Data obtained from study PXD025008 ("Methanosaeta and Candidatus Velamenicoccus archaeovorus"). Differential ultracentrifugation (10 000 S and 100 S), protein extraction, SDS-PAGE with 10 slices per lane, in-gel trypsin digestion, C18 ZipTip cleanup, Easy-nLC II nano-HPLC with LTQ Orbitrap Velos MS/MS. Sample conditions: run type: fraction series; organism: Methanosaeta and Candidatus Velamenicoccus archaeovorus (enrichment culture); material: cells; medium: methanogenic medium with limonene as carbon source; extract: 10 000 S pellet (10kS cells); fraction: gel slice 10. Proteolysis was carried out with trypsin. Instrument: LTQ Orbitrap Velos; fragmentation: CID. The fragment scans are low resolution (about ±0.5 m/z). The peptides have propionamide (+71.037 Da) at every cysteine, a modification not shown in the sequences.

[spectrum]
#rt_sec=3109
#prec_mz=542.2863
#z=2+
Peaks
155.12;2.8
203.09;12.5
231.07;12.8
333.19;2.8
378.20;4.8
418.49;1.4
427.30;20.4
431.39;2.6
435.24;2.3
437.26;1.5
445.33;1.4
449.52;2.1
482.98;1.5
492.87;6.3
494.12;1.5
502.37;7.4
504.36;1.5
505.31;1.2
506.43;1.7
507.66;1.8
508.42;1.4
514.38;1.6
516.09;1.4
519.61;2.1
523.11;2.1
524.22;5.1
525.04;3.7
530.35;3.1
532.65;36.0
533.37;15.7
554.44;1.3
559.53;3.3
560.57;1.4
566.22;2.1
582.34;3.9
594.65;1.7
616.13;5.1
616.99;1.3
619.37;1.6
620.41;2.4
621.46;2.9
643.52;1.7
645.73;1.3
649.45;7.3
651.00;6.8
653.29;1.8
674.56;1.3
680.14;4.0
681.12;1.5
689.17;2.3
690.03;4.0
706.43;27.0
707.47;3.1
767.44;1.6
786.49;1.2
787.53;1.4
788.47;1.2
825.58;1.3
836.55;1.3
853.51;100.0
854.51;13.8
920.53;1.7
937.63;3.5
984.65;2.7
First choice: VMFGFANGIK, 99%
Mods: none
Theoretical neutral mass: 1082.5583 Da
Share of listed intensity explained: 64%
Bond coverage: 7 of 9
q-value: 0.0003
Precursor neutral mass: 1082.558 Da
Order taken from the database: N7-I9
Peak assignments: y8 853.51, y7 706.43, y8++ 427.30, precursor-H2O++ 533.37, y8 13C 854.51, b2 231.07, a2 203.09, y5 502.37, y6 649.45, y9++ 492.87, b3 378.20, b5 582.34, b9 937.63, y7 13C 707.47, y9 984.65, y4 431.39, b4 435.24